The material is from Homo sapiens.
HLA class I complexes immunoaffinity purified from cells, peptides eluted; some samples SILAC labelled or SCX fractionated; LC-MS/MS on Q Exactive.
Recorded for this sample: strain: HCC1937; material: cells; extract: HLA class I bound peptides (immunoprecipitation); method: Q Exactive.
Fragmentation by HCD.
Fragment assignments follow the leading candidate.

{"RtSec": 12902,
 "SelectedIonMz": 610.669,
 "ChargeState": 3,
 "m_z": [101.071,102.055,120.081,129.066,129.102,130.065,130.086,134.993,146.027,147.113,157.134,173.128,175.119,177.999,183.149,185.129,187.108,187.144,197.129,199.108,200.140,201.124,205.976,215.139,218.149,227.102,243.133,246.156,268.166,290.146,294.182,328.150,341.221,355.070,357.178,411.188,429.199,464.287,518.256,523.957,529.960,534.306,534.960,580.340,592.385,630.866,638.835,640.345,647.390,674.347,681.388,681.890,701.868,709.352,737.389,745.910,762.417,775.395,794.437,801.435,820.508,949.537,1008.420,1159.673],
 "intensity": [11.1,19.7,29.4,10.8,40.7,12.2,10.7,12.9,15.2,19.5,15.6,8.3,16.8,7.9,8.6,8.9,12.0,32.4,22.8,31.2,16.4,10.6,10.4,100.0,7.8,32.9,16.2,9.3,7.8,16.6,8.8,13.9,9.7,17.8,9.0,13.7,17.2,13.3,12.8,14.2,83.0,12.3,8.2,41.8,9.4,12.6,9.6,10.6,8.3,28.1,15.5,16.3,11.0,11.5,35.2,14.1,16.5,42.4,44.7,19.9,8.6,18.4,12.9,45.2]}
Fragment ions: [(102.055, "a1+"), (120.081, "imm F"), (129.102, "y1-H2O+"), (130.086, "y1-NH3+"), (147.113, "y1+"), (215.139, "a2+"), (243.133, "b2+"), (294.182, "y2+"), (328.150, "internal PET"), (429.199, "internal PETT"), (464.287, "y4+"), (529.960, "y14+++"), (580.340, "y10++"), (592.385, "y5+"), (630.866, "y11++"), (681.388, "y12++"), (681.890, "y12++ 13C"), (737.389, "y13-NH3++"), (745.910, "y13++"), (794.437, "y14++"), (949.537, "y8+"), (1159.673, "y10+")]
Likeliest peptide: EIPETTPIEEVKGLFK
Reliability: confident
PTMs: none | Formula: C84H136N18O27 | Calculated mass: 1828.9822 Da | Explained intensity: 50% | Bonds covered: 10 of 15 | Protein's organism: Homo sapiens | Observed mass: 1828.985 Da | Order taken from the database: E1-I2, P7-I8, E9-V11, G13-L14